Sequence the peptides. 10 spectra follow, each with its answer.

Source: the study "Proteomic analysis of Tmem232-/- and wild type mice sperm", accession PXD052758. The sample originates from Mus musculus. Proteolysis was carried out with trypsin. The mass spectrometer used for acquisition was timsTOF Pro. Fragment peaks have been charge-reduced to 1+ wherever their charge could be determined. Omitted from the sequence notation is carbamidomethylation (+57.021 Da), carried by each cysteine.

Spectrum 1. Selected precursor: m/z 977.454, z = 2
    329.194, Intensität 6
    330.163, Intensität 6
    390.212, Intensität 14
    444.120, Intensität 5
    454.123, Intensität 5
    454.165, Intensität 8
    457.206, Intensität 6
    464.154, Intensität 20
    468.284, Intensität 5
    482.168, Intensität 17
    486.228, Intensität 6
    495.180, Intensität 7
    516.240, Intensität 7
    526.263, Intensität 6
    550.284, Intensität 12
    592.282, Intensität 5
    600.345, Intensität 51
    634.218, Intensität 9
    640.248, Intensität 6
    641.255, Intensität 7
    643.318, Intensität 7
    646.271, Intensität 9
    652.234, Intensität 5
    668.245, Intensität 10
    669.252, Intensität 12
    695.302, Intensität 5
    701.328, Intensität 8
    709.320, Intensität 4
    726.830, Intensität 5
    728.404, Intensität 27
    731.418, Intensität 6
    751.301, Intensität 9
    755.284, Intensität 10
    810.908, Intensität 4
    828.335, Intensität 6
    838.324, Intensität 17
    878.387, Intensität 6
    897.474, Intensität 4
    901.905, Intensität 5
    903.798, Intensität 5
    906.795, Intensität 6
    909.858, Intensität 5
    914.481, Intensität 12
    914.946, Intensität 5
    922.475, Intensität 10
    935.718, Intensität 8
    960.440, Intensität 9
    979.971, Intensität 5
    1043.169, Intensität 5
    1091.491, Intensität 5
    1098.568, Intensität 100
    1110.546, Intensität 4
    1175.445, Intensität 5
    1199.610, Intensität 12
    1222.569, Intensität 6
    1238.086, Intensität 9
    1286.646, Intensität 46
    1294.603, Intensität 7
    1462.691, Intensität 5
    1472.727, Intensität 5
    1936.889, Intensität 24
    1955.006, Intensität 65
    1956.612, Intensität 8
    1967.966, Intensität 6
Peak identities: y3 +SQR = 390.212; y5 +PI = 600.345; y6 +Q = 728.404; y7 +W = 914.481; y9 +PS = 1098.568; y10 +T = 1199.610; y11 +S = 1286.646; y12 +W = 1472.727; b4 = 482.168; b5 +W = 668.245; b6 +S = 755.284; b4-H2O = 464.154; b7-H2O = 838.324
Match: SCSFWSTPSWQPISQR
Confidence: 99%
Alternatives: none
Molecular formula: C87H124N24O26S; Share of listed intensity explained: 46%; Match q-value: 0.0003; Observed mass: 1952.893 Da

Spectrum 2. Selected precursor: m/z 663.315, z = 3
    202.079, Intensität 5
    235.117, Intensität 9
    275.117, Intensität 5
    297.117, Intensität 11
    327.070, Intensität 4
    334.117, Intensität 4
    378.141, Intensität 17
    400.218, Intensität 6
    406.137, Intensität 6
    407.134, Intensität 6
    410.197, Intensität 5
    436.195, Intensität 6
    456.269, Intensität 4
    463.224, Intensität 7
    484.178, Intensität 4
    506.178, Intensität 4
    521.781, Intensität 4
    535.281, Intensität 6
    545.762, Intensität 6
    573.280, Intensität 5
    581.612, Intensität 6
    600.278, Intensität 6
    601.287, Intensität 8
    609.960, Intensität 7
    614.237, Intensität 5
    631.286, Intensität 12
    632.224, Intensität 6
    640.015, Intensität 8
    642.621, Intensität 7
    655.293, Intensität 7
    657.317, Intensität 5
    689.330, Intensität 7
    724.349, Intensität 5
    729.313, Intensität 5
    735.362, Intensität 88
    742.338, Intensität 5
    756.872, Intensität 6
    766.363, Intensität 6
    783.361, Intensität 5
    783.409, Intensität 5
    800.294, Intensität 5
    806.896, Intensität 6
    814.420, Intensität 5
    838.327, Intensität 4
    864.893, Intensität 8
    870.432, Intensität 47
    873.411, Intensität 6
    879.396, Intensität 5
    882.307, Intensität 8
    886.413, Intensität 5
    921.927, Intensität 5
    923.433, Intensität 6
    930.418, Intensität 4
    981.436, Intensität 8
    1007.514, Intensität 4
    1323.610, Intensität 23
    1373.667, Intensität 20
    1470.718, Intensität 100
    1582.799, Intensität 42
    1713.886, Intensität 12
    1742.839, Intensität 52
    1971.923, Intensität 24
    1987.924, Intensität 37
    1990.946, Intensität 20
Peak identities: y8 = 870.432; y13 2+ = 735.362; y14 +I = 1582.799; y15 +C = 1742.839; y15 3+ = 581.612; b4 = 406.137; b9 = 981.436; a4 = 378.141; precursor-H2O 3+ = 657.317; precursor = 1987.924
Match: SGTCIPLHDHPGMHGMLK
Confidence: 90%
Alternatives: none
Molecular formula: C84H134N26O24S3; Share of listed intensity explained: 39%; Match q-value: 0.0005; Observed mass: 1986.923 Da

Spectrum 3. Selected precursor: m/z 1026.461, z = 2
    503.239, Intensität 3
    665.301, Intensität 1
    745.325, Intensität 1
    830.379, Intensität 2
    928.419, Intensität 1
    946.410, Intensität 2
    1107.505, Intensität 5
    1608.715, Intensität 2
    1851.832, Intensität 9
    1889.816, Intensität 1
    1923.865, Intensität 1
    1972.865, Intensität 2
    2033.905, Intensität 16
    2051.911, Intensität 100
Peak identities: y4 = 503.239; y9 = 1107.505; y15 = 1851.832; b7 = 830.379; y12-NH3 2+ = 745.325; b6-H2O = 665.301; precursor = 2051.911
Match: EAPFTHFDPSCLFPACR
Confidence: 90%
Alternatives: none
Molecular formula: C92H130N24O26S2; Share of listed intensity explained: 82%; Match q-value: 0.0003; Observed mass: 2050.907 Da

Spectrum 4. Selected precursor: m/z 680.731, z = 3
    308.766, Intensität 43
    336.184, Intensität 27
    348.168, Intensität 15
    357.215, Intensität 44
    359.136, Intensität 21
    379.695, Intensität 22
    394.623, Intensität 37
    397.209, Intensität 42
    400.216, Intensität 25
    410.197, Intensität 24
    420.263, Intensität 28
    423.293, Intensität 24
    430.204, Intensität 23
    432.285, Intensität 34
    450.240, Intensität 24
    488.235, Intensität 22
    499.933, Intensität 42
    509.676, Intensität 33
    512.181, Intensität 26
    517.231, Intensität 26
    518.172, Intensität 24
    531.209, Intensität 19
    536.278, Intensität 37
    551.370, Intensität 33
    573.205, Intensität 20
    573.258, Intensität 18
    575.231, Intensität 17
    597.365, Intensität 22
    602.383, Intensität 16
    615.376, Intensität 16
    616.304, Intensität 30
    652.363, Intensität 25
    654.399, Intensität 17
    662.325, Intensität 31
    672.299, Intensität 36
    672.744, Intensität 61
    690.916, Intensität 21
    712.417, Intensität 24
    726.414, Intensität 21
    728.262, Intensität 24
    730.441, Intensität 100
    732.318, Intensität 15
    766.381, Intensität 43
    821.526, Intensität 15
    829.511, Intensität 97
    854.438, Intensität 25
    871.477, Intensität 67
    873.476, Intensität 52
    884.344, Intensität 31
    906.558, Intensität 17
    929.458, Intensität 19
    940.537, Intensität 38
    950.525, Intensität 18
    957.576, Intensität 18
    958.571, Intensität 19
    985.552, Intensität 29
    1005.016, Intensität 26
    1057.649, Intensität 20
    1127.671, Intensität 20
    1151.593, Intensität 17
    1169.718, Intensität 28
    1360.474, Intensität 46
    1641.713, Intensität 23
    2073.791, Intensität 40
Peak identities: y4 = 432.285; y6 +AV = 602.383; y7 +Q = 730.441; y8 +V = 829.511; y9 +Q = 957.576; y11 +LV = 1169.718; b8 = 871.477; y7-NH3 2+ = 357.215; y9-NH3 = 940.537; b8-NH3 = 854.438; internal-PLLV = 423.293; y9 isotope = 958.571
Match: ATFNNLPLLVQVQAVSVVK
Confidence: 90%
Alternatives: none
Molecular formula: C94H158N24O26; Share of listed intensity explained: 27%; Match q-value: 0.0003; Observed mass: 2039.171 Da

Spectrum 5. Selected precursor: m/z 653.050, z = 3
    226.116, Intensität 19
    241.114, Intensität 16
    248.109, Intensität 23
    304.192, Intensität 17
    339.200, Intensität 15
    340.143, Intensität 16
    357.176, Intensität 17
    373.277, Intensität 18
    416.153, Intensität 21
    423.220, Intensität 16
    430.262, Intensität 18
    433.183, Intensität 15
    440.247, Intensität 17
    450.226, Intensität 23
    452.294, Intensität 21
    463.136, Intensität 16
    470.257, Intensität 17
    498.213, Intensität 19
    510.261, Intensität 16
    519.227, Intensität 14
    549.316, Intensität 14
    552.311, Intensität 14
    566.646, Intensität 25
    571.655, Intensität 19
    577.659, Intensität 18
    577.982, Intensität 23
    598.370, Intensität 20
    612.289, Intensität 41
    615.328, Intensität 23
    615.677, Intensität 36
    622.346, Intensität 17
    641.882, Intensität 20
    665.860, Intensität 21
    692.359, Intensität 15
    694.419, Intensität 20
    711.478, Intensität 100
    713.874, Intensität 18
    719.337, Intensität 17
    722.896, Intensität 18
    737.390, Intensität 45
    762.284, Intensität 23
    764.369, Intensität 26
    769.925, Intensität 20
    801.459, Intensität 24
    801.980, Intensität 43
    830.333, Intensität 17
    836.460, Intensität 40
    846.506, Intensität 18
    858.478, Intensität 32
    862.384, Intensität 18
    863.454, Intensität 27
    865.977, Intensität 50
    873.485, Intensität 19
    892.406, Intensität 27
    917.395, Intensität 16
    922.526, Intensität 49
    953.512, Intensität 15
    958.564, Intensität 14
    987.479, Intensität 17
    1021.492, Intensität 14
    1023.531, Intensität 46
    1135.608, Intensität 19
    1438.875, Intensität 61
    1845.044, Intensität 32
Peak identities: y3 +LLK = 373.277; y6 +PQI = 711.478; y10 2+ = 598.370; y12 +DK = 1438.875; y13 2+ +Y = 801.459; y14 2+ +E = 865.977; y14 3+ = 577.659; y15 2+ +L = 922.526; b8-H2O = 987.479; b10-NH3 2+ = 615.328; internal-PQI = 339.200; internal-ENI = 357.176
Match: LLEYDKENIKPQILLK
Confidence: 90%
Alternatives: none
Molecular formula: C91H153N21O26; Share of listed intensity explained: 27%; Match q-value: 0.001; Observed mass: 1956.128 Da

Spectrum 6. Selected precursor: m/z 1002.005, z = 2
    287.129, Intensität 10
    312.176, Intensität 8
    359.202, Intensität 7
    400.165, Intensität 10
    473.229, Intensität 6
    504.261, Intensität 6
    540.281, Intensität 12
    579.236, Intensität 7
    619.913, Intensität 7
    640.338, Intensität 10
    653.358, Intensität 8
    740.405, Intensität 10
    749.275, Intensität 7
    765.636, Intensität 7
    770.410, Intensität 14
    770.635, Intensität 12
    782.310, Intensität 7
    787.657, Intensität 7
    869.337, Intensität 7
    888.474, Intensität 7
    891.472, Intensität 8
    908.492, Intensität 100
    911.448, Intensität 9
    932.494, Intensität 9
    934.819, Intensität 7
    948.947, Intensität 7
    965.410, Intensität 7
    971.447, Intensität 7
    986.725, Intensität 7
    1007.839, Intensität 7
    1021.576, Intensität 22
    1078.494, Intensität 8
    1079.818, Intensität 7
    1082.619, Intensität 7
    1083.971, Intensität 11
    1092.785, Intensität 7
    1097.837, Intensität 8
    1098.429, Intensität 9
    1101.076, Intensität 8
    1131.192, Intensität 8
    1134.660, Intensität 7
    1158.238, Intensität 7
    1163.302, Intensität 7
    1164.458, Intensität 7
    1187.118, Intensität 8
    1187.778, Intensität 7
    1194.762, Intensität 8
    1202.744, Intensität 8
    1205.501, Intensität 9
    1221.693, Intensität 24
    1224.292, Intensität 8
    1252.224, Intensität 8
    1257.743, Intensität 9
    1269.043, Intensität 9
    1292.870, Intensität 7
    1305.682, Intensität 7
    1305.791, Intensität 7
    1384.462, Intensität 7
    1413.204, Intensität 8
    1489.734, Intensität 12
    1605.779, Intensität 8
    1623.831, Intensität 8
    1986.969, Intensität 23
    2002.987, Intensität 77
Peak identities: y2 +HR = 312.176; y4 +LD = 540.281; y6 +SL = 740.405; y8 +PA = 908.492; y9 +L = 1021.576; y10 +L = 1134.660; y11 +S = 1221.693; b7 = 782.310; b8 +S = 869.337; y8-NH3 = 891.472; b4-H2O = 400.165; b9-NH3 = 965.410; b10-NH3 = 1078.494; precursor = 2002.987
Match: ANTMSNYSLLPASLLDHR
Confidence: 90%
Alternatives: none
Molecular formula: C86H139N25O28S; Share of listed intensity explained: 43%; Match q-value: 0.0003; Observed mass: 2001.995 Da

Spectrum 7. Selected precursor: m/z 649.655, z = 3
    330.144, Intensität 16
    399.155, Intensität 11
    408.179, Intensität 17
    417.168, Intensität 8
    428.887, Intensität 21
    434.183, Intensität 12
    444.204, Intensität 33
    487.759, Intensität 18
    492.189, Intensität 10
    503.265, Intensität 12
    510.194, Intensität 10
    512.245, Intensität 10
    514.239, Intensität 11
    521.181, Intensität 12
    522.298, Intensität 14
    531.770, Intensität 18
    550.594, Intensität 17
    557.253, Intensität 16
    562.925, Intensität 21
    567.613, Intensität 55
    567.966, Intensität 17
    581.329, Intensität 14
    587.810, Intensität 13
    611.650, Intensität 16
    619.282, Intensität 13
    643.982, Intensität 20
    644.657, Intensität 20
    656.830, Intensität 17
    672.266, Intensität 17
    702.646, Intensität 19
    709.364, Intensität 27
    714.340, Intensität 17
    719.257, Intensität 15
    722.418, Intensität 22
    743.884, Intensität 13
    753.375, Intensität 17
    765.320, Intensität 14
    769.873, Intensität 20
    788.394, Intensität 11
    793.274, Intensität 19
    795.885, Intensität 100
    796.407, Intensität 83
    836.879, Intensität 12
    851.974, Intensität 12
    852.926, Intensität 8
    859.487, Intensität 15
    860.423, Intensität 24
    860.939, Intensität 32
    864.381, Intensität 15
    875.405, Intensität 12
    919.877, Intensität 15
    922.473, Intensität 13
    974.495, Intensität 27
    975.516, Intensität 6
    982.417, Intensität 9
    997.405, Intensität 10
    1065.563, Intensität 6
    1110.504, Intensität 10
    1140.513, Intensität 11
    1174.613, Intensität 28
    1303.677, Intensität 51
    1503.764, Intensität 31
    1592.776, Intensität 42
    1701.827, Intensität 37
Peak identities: y4 = 522.298; y6 +IS = 722.418; y7 +H = 859.487; y8 +D = 974.495; y8 2+ = 487.759; y10 +LS = 1174.613; y10 2+ = 587.810; y13 +SNQ = 1503.764; y14 2+ +S = 795.885; b4 = 444.204; y15-NH3 = 1701.827; precursor-NH3 3+ = 643.982; internal-QSSN = 417.168
Match: DLQSSNQLSDHISSLFR
Confidence: 90%
Alternatives: none
Molecular formula: C82H131N25O30; Share of listed intensity explained: 28%; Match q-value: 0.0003; Observed mass: 1945.943 Da

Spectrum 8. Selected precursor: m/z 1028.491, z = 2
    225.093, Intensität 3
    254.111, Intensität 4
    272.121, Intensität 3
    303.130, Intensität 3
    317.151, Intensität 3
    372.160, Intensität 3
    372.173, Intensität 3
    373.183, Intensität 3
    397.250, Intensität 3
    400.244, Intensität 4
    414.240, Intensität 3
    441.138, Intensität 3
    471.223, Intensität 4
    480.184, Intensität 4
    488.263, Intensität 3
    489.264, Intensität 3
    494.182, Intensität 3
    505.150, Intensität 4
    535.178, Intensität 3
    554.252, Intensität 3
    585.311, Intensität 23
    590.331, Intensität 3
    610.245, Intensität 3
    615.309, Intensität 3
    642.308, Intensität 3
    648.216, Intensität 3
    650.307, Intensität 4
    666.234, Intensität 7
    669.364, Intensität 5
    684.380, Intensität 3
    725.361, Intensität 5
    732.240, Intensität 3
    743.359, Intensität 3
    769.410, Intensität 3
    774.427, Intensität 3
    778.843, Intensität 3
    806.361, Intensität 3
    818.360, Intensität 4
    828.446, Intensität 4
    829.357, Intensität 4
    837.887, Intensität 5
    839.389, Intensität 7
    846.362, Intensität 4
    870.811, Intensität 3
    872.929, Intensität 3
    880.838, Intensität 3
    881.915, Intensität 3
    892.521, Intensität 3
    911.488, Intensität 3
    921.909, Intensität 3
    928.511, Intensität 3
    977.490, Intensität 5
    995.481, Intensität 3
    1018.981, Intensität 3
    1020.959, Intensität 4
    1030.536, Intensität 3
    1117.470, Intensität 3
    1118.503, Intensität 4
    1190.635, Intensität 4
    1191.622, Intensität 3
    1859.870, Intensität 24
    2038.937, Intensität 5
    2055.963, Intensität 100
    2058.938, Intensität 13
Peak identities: y4 = 488.263; y5 +P = 585.311; y6 +V = 684.380; y10 = 1190.635; b4 = 494.182; b6 +GD = 666.234; b6-H2O = 648.216; a3 = 303.130; precursor = 2055.963
Match: SNEYGDTVYTIEVPFHGK
Confidence: 90%
Alternatives: none
Molecular formula: C93H134N22O31; Share of listed intensity explained: 40%; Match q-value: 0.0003; Observed mass: 2054.967 Da

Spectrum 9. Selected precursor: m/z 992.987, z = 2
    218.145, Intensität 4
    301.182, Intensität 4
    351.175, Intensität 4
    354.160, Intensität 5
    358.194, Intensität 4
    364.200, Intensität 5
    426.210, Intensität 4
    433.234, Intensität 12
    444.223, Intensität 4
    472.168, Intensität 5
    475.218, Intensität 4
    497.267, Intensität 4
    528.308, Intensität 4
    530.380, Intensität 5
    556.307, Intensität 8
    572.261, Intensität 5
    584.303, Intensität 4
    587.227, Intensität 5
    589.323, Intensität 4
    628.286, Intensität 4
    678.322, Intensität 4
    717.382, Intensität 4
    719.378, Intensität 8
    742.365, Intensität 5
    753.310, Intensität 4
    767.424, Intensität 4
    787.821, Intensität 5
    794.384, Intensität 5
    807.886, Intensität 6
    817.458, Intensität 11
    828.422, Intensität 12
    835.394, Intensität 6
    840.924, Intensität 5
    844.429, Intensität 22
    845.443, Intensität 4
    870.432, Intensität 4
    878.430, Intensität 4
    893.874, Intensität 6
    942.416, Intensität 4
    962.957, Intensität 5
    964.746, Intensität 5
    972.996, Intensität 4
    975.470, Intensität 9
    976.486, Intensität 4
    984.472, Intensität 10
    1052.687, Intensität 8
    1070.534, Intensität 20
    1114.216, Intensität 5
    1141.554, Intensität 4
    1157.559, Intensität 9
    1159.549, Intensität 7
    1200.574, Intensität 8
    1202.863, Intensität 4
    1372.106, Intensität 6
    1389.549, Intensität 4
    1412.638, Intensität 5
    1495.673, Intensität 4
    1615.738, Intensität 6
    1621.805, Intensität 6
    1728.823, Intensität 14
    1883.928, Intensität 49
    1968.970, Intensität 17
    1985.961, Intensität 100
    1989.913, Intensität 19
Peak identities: y4 = 433.234; y7 +PQW = 844.429; y9 +PE = 1070.534; y10 +S = 1157.559; y15 2+ = 807.886; b6 = 556.307; b9 +GSQ = 828.422; b12 +SPE = 1141.554; y12-NH3 2+ = 678.322; y13-NH3 = 1412.638; precursor-NH3 2+ = 984.472
Match: SGILGQGSQSPEPQWQSAK
Confidence: 90%
Alternatives: none
Molecular formula: C85H133N25O30; Share of listed intensity explained: 20%; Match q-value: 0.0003; Observed mass: 1983.959 Da

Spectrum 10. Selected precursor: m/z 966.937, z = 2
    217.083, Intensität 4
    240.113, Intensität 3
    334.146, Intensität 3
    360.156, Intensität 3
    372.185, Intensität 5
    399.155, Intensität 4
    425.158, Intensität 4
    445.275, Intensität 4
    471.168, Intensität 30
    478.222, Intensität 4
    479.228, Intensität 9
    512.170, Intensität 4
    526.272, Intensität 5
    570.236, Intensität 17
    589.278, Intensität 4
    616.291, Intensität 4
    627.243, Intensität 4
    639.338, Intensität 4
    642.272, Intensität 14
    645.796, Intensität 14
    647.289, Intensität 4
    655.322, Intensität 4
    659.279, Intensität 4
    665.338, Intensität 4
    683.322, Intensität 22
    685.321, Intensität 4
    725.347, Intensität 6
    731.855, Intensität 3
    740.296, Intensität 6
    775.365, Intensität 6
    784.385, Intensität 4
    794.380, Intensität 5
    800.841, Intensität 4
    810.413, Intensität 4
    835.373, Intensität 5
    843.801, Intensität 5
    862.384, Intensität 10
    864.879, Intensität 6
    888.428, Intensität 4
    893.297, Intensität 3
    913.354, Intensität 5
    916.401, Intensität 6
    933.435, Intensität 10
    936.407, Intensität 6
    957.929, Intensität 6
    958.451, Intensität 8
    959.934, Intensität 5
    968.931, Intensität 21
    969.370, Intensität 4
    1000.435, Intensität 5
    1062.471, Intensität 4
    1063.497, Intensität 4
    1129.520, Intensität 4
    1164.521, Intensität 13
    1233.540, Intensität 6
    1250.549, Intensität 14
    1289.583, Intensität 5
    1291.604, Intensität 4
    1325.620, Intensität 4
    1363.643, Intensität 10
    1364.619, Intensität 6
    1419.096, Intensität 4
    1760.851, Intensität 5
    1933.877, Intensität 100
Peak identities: y6 = 775.365; y7 +S = 862.384; y8 +A = 933.435; y9 +E = 1062.471; y11 +ST = 1250.549; y12 +L = 1363.643; y13 2+ +V = 731.855; b3 +FYC = 471.168; b4 +V = 570.236; b5 +L = 683.322; b8 +STE = 1000.435; y8-NH3 = 916.401; y11-NH3 = 1233.540; precursor-H2O 2+ = 957.929
Match: FYCVLSTEASEEDLNR
Confidence: 90%
Alternatives: none
Molecular formula: C82H125N21O31S; Share of listed intensity explained: 29%; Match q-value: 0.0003; Observed mass: 1931.859 Da